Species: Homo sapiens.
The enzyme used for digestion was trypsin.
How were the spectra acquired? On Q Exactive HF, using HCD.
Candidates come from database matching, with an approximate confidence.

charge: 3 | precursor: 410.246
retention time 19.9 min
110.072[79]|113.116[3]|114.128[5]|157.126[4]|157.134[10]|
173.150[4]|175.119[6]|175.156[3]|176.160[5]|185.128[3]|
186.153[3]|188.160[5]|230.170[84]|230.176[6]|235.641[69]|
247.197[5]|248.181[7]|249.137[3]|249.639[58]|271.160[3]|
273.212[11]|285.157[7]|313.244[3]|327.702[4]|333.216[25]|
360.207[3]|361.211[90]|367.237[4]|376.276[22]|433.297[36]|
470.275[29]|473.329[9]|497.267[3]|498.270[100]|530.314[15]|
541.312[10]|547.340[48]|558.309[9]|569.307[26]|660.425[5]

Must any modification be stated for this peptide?
Yes: a TMT 6/10/11-plex tag on the N-terminus and a TMT 6/10/11-plex tag on K7.

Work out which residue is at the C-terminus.
K, lysine.

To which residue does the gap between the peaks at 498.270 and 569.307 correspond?
It works out to 71.037, which fits alanine (A) (residue mass 71.037).

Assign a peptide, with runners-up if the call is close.
* (+229.16)-MHAINGK(+229.16), 0.99

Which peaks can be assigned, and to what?
376.276 [y1] | 433.297 [y2] | 547.340 [y3] | 660.425 [y4] | 361.211 [b1] | 498.270 [b2] | 249.639 [b2++] | 569.307 [b3] | 285.157 [b3++] | 530.314 [y3-NH3] | 333.216 [a1] | 470.275 [a2] | 541.312 [a3] | 157.134 [internal AI-CO] | 185.128 [internal AI] | 110.072 [Imm-H] | 230.170 [whole tag]

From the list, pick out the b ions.
b1, b2 and b3.

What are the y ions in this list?
y1, y2, y3 and y4.

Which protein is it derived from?
Hephaestin (HEPH, Q9BQS7), residues 964 to 970; the same sequence is also encoded elsewhere (other genes: 1).

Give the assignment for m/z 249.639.
m/z 249.639 is assigned as b2++, that is, the first 2 residues (MH), charge 2+.